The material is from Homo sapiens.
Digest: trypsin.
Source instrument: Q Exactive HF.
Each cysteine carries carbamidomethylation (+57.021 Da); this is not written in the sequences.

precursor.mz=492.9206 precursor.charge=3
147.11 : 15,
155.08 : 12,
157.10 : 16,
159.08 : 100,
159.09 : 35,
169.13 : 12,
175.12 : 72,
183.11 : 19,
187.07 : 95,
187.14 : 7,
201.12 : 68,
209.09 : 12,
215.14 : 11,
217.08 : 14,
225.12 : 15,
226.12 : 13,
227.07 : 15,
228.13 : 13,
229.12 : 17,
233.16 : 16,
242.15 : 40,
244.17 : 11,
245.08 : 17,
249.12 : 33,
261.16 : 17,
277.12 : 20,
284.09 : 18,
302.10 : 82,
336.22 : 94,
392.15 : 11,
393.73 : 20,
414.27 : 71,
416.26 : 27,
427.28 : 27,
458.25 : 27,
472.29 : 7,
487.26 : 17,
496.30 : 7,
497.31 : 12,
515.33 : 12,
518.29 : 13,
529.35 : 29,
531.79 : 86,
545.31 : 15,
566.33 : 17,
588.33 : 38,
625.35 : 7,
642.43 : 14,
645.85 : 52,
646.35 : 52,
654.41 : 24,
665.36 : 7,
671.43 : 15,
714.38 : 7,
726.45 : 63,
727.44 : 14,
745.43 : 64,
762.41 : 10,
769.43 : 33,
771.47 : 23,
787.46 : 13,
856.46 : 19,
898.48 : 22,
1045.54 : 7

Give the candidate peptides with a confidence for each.
GEDLFEDGGIIRR
ID confidence: 99%

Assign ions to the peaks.
a2 = 159.08, b2 = 187.07, y6^2+ = 336.22, y9^2+ = 531.79, b3 = 302.10, y1 = 175.12, internal DL-28 = 201.12, y11^2+ iso1 = 646.35, y11^2+ = 645.85, y10^2+ = 588.33, y7-17 = 769.43, internal FE-28 = 249.12, y3-17 = 427.28, y8^2+ = 458.25, y6-17 = 654.41, y8-17 = 898.48, internal FE = 277.12, y7^2+ = 393.73, b3-18 = 284.09, internal DL = 229.12, internal ED = 245.08, internal LF = 261.16, internal LF-28 = 233.16, y6 = 671.43, internal ED-18 = 227.07, internal ED-28 = 217.08, internal GGI = 228.13, internal FED = 392.15, y9-17 = 1045.54

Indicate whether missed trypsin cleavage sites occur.
The peptide has 1, after R12.

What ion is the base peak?
m/z 159.08: a2, the first 2 residues (GE), charge 1+, minus CO.

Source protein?
Peptidyl-prolyl cis-trans isomerase FKBP5 (FKBP5, Q13451), residues 139 to 151.